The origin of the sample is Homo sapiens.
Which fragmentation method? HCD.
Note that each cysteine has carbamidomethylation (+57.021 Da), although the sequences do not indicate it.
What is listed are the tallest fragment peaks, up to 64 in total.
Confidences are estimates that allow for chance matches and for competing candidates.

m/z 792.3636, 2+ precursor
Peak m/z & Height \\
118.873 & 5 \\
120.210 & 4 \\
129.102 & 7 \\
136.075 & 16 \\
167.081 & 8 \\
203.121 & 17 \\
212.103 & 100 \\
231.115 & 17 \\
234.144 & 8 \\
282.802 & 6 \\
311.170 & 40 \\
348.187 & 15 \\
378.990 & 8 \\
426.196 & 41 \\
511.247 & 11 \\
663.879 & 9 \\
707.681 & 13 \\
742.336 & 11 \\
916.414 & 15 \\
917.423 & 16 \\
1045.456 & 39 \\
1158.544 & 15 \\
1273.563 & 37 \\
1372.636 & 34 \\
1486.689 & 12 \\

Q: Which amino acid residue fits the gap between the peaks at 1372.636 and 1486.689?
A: Gap 114.053: asparagine (N), residue mass 114.043.

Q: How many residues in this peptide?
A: 13 residues.

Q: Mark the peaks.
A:
y(2): 234.14
y(3): 348.19
y(4): 511.25
y(7): 916.41
y(8): 1045.46
y(9): 1158.54
y(10): 1273.56
y(11): 1372.64
y(12): 1486.69
b(2): 212.10
b(3): 311.17
b(4): 426.20
y(1)-H2O: 129.10
immonium Y: 136.08
y(7) isotope: 917.42

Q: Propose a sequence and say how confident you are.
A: PNVDLENQYYNSK
Probability correct: 90%

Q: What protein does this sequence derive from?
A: COP9 signalosome complex subunit 2 (COPS2, P61201), residues 28 to 40.

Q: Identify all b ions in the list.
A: b2, b3 and b4.

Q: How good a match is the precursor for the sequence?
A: The calculated m/z is 792.3705, so the error is -8.6 ppm.